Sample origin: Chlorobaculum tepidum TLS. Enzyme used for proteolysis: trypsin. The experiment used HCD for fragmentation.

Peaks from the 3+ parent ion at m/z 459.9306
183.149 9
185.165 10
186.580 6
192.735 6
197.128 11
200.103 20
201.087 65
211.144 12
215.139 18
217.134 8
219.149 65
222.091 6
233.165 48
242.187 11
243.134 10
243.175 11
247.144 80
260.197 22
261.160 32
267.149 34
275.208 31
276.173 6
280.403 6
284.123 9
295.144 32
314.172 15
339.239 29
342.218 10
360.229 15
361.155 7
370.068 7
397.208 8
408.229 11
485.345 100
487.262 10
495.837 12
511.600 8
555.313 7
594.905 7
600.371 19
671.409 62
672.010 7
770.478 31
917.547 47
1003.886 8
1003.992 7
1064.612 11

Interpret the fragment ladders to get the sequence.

Given a precursor m/z of 459.9306 and a charge of 3+, the neutral mass equals 1376.770 Da.

For the y series, read from the C-terminus and start from water plus a proton (19.018):
y2 275.208: +256.190 = a mass that would fit K + K
y4 485.345: +210.137 = maybe L/I + P; order not shown
y5 600.371: +115.026 = D
y6 671.409: +71.038 = A
y7 770.478: +99.069 = V
y8 917.547: +147.069 = F
y9 1064.612: +147.065 = F
From the last y ion to the whole peptide (MH+): 313.17 = a gap of unknown composition

b ladder, starting at 1.007 for a proton, read from the N-terminus:
b2 201.087: +200.080 = maybe A + E, or C + P; order not shown
b3 314.172: +113.085 = L/I

Combined: [200.080]LFFVAD[210.137][256.190]. These steps give only the mass of each gap. L is written for L/I.

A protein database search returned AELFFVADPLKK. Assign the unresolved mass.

Gap 200.080 -> AE (200.080)
Gap 210.137 -> PL (210.137)
Gap 256.190 -> KK (256.190)
The whole peptide comes to 1376.770 Da, against 1376.770 measured.

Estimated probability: 99%
Fragment annotation:
* 201.09 = b2
* 243.18 = y4^2
* 275.21 = y2
* 284.12 = internal-ADP
* 314.17 = b3
* 339.24 = internal-PLK
* 397.21 = internal-ADPL
* 408.23 = internal-LFF
* 485.35 = y4
* 600.37 = y5
* 671.41 = y6
* 770.48 = y7
* 917.55 = y8
* 1064.61 = y9